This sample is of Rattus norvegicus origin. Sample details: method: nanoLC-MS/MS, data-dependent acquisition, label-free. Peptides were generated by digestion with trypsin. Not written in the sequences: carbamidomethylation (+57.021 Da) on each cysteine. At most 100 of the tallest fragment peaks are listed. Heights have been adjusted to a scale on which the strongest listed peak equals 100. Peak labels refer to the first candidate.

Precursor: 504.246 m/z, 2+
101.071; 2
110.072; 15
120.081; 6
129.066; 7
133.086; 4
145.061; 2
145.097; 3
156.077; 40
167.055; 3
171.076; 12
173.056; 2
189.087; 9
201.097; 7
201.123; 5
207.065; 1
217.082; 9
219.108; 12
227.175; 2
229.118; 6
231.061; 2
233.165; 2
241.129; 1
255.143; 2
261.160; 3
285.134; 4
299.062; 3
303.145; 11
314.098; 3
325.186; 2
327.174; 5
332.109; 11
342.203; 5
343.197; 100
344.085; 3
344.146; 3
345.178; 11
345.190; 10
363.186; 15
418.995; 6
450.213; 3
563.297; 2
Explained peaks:
m/z 156.077: y1+ +H
m/z 303.145: y2+ +F
m/z 450.213: y3+ +F
m/z 563.297: y4+ +I
m/z 217.082: b2+ +TD
m/z 332.109: b3+ +D
m/z 285.134: y2-H2O+
m/z 314.098: b3-H2O+
m/z 189.087: a2+
m/z 342.203: internal-DII
m/z 344.146: internal-DDI
m/z 110.072: imm H
m/z 120.081: imm F
Peptide call: TDDIIFFH - confident, 99%
Theoretical neutral mass: 1006.4760 Da
Explained intensity: 34%
Source protein: Odorant-binding protein (Obp1f, P08937)
Residues: 110-117
Species: Rattus norvegicus
Cleavage: one end was not made by the enzyme
Residues the ladder does not order: T1-D2